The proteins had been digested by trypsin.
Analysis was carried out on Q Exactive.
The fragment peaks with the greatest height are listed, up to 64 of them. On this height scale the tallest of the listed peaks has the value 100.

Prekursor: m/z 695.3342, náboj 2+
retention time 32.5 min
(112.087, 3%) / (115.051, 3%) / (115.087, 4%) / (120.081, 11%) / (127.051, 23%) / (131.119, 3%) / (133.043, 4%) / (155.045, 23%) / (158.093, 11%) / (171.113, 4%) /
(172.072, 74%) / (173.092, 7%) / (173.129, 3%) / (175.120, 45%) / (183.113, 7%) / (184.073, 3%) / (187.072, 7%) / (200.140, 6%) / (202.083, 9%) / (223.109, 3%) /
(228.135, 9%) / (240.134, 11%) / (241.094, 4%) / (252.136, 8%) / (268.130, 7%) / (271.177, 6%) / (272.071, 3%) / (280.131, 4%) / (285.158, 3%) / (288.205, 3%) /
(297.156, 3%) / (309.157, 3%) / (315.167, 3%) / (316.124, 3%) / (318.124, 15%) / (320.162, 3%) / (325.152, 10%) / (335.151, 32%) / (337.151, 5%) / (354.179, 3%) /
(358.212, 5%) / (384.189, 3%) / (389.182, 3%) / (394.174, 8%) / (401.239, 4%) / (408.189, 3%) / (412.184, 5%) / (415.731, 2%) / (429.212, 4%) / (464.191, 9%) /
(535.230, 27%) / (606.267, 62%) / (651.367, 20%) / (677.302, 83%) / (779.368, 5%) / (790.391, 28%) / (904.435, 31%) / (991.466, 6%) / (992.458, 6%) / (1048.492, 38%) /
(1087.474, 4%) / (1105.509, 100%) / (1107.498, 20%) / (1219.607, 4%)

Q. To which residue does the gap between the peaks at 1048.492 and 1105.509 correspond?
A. A residue mass of 57.021, that of glycine (G), matches the observed gap of 57.017.

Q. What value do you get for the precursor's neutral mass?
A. The expression (m/z − 1.00728) × 2 evaluates to 1388.654 Da.

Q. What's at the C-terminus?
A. R, that is, arginine.

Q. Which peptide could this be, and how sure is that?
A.
- GNLGGSNLAAAEC[+57.0215]R - secure

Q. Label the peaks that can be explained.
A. {"y11": 1105.509, "y6": 677.302, "b2": 172.072, "y5": 606.267, "y1": 175.120, "y10": 1048.492, "y2": 335.151, "y8": 904.435, "y7": 790.391, "y4": 535.230, "b2-NH3": 155.045, "y2-NH3": 318.124, "y1-NH3": 158.093, "b4-NH3": 325.152, "int. SN": 202.083, "y3": 464.191, "int. NL": 228.135, "b3-NH3": 268.130, "int. NL-CO": 200.140, "y9": 991.466, "int. LG": 171.113, "immonium C(cam)": 133.043, "int. SNL-H2O": 297.156, "b3": 285.158, "int. GGSN": 316.124, "int. GG": 115.051, "int. SN-H2O": 184.073, "immonium R-NH3": 112.087, "int. SNL": 315.167}